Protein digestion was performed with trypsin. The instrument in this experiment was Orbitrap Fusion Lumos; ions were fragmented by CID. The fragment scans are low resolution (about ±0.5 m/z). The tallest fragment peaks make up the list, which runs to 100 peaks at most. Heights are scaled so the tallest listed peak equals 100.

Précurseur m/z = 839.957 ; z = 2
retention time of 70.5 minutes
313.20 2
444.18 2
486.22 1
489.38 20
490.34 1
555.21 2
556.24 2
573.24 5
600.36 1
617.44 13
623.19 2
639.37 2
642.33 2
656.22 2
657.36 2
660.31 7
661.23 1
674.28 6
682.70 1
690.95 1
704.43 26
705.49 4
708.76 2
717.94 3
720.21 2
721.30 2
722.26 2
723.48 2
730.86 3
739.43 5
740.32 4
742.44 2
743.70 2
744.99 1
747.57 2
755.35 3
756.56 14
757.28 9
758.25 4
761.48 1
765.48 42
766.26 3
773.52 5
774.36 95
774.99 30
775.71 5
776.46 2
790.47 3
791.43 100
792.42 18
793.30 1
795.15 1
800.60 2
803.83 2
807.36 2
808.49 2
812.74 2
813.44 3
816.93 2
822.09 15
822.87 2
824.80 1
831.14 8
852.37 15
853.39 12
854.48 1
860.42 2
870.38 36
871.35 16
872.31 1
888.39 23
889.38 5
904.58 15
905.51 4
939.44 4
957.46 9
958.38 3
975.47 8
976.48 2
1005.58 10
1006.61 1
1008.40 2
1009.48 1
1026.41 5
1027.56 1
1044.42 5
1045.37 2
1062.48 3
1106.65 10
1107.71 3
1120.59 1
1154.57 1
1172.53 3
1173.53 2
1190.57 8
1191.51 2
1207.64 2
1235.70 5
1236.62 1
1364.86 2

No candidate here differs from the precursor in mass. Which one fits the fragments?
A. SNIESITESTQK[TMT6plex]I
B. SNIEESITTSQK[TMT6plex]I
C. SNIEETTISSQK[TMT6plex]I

Choose C, SNIEETTISSQK[TMT6plex]I. The number of matched b and y ions is 11 for A, 16 for B and 20 for C.

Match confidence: very high
Fragment matches: y5 at 791.43, b12 2+ at 774.36, b12-H2O 2+ at 765.48, b8-H2O at 870.38, y4 at 704.43, b8 at 888.39, y2 at 489.38, y5 iso1 at 792.42, y6 at 904.58, y3 at 617.44, y7 at 1005.58, y8 at 1106.65, b7-H2O at 757.28, b9-H2O at 957.46, precursor-H2O 2+ at 831.14, b11 at 1190.57, b9 at 975.47, b6 at 674.28, b8 iso1 at 889.38, y5-H2O at 773.52, b5 at 573.24, y11 2+ at 739.43, y9 at 1235.70, b10-H2O at 1044.42, y6 iso1 at 905.51, y4 iso1 at 705.49, b11-H2O at 1172.53, b10 at 1062.48, y8 iso1 at 1107.71, b6-H2O at 656.22, b11 iso1 at 1191.51, b9 iso1 at 976.48, y2 iso1 at 490.34, y7 iso1 at 1006.61, y9 iso1 at 1236.62